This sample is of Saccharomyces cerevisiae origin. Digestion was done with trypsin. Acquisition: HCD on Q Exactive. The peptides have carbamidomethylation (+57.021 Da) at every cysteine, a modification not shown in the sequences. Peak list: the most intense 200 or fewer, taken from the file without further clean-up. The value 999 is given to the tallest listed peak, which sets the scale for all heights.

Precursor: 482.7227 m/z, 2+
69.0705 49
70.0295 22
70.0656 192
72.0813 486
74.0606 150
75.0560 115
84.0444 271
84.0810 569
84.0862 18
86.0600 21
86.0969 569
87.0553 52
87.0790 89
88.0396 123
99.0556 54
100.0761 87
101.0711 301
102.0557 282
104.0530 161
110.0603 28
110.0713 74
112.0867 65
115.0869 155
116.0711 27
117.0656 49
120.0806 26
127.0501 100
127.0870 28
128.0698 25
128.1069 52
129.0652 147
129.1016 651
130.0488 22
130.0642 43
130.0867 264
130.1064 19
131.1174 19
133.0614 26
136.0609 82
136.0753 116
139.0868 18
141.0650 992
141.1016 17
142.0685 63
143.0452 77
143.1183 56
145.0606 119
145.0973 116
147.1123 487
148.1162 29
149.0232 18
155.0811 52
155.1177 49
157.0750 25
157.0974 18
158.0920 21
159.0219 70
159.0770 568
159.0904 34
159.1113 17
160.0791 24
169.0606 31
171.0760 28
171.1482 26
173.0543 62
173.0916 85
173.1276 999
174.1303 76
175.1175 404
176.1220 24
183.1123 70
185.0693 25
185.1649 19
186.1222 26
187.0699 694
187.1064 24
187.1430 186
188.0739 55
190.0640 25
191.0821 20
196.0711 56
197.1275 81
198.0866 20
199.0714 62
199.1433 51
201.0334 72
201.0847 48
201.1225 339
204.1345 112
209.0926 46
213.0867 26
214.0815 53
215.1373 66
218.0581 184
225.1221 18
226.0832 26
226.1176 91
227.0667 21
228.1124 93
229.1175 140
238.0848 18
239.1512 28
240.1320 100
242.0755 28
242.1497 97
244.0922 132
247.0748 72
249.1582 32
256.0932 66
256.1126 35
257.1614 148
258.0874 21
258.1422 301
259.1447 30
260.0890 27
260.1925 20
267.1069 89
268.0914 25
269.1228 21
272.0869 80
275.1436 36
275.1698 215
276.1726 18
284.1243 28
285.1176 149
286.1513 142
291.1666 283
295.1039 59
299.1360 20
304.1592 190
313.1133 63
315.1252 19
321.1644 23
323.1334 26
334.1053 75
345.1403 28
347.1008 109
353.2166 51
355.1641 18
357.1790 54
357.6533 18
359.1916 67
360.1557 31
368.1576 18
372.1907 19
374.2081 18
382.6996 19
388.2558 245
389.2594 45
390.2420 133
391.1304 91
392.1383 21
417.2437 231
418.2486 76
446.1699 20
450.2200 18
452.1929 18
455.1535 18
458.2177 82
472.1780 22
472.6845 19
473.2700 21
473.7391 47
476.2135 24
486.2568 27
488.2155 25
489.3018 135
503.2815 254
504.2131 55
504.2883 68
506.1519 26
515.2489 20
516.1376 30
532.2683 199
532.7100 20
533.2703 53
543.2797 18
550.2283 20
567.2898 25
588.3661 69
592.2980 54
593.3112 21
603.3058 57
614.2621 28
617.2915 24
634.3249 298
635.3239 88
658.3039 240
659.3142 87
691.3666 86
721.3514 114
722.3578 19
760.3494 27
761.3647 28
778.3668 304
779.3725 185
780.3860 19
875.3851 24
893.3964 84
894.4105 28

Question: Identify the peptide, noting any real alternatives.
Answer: ADGSMDLQK (confidence 0.99)

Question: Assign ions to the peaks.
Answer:
147.1123 → y1 +K
275.1698 → y2 +Q
388.2558 → y3 +L
503.2815 → y4 +D
634.3249 → y5 +M
721.3514 → y6 +S
778.3668 → y7 +G
893.3964 → y8 +D
187.0699 → b2 +AD
244.0922 → b3 +G
129.1016 → y1-H2O
130.0867 → y1-NH3
257.1614 → y2-H2O
258.1422 → y2-NH3
486.2568 → y4-NH3
617.2915 → y5-NH3
760.3494 → y7-H2O
875.3851 → y8-H2O
169.0606 → b2-H2O
226.0832 → b3-H2O
313.1133 → b4-H2O
159.0770 → a2
242.0755 → internal DGS-H2O
260.0890 → internal DGS
334.1053 → internal SMD
360.1557 → internal MDL
488.2155 → internal MDLQ
84.0444 → imm. Q-NH3
84.0810 → imm. K-NH3
86.0969 → imm. L/I
88.0396 → imm. D
101.0711 → imm. Q
104.0530 → imm. M
148.1162 → y1 M+1
160.0791 → a2 M+1
188.0739 → b2 M+1
259.1447 → y2-NH3 M+1
276.1726 → y2 M+1
389.2594 → y3 M+1
504.2883 → y4 M+1
635.3239 → y5 M+1
722.3578 → y6 M+1
779.3725 → y7 M+1

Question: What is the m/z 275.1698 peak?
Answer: The annotation at m/z 275.1698 is y2, which stands for the last 2 residues (QK), charge 1+.